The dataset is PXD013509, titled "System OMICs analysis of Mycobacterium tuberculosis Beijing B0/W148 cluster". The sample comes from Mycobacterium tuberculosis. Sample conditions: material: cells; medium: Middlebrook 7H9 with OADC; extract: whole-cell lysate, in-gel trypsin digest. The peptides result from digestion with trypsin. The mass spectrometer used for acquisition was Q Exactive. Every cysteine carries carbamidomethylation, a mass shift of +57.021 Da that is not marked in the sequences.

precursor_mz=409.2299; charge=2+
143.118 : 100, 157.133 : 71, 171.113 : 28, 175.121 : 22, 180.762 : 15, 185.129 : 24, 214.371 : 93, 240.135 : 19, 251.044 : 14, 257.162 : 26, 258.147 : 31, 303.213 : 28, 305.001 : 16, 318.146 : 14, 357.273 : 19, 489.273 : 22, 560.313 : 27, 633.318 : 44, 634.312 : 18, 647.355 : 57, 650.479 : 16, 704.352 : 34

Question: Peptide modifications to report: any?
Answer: None to report.

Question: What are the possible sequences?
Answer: GLSAGEKR (confidence 0.99)

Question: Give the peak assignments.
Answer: a2 at 143.12, b2 at 171.11, y1 at 175.12, b3-H2O at 240.14, b3 at 258.15, y2 at 303.21, y4 at 489.27, y5 at 560.31, y6 at 647.36

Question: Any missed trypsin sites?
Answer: Yes, 1; the enzyme did not cut after K7.